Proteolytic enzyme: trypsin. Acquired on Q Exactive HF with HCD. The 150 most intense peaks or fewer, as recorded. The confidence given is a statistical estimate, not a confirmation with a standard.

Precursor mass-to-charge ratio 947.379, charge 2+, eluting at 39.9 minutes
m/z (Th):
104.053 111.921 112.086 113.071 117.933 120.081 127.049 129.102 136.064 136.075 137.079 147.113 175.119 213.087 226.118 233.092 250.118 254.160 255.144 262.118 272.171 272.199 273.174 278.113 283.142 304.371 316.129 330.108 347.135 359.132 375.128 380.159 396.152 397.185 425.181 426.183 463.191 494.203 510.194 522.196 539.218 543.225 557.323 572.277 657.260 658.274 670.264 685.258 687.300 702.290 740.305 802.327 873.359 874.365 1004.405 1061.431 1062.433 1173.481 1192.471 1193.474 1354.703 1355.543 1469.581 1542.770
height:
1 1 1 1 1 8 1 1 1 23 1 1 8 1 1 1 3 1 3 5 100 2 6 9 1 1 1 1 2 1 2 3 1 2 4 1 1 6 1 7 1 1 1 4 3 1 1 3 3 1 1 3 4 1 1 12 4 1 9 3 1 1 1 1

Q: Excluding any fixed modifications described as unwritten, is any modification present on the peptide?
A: Negative.

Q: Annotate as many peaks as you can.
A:
272.17  y(2)
136.08  immonium Y
1061.43  y(10)
1192.47  y(11)
278.11  b(3)
120.08  immonium F
175.12  y(1)
522.20  b(5)-NH3
273.17  y(2) isotope
262.12  internal FN
425.18  b(4)
572.28  y(5)
1062.43  y(10) isotope
873.36  y(8)
687.30  y(6)
255.14  y(2)-NH3
250.12  a(3)
802.33  y(7)
1193.47  y(11) isotope
685.26  b(6)-NH3
397.19  a(4)
702.29  b(6)
1004.41  y(9)
1355.54  y(12)
1469.58  y(13)
539.22  b(5)
254.16  y(2)-H2O
104.05  immonium M
213.09  internal DP
112.09  immonium R-NH3
426.18  b(4) isotope
874.37  y(8) isotope
137.08  immonium Y isotope

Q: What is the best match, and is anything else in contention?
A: GGYFNYMGMADDANDPR [very high]

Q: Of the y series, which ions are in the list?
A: y1, y2, y5, y6, y7, y8, y9, y10, y11, y12 and y13.

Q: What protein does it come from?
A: Uncharacterized protein (PCOR1329_LOCUS57802, A0ABN9VJQ2, Prorocentrum cordatum), residues 181 to 197.

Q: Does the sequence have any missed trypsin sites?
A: The peptide contains none.

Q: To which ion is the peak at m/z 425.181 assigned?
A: The peak at m/z 425.181 belongs to b(4), i.e. the first 4 residues (GGYF), charge 1+.